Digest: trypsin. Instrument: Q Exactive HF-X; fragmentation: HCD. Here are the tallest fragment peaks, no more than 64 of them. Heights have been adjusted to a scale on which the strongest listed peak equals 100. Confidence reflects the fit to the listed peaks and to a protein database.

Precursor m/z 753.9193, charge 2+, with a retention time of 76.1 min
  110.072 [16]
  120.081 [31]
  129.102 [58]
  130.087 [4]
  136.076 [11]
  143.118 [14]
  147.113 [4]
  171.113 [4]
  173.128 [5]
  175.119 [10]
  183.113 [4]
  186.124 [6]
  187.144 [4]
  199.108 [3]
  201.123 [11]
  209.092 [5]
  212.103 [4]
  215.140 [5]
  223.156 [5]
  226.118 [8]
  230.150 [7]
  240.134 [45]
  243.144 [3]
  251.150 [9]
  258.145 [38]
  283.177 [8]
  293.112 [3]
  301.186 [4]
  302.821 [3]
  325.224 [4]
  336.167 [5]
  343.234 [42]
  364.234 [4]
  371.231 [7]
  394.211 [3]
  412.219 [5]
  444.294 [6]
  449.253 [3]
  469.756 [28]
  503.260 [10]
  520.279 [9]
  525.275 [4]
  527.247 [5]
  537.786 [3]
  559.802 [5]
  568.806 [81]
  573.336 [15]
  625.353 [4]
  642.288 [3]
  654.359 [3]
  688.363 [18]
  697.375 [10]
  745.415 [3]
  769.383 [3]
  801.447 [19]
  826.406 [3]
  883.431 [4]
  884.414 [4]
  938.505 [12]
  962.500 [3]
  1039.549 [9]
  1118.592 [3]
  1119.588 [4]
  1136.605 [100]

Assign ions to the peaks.
175.12 = y1 +R, 444.29 = y4 +AVV, 573.34 = y5 +E, 688.36 = y6 +D, 801.45 = y7 +L, 938.51 = y8 +H, 469.76 = y8++, 1039.55 = y9 +T, 520.28 = y9++, 1136.61 = y10 +P, 568.81 = y10++, 625.35 = y11++ +I, 697.38 = y13++ +SG, 201.12 = b2 +IS, 258.15 = b3 +G, 371.23 = b4 +I, 1118.59 = y10-H2O, 1119.59 = y10-NH3, 559.80 = y10-H2O++, 183.11 = b2-H2O, 240.13 = b3-H2O, 173.13 = a2, 230.15 = a3, 343.23 = a4, 143.12 = int(GI-CO), 171.11 = int(GI), 199.11 = int(PT), 223.16 = int(HL-CO), 251.15 = int(HL), 336.17 = int(PTH), 449.25 = int(IPTH), 110.07 = imm H

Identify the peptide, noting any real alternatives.
ISGIPTHLDEAVVR
How sure: very strong
Other possibilities: none in contention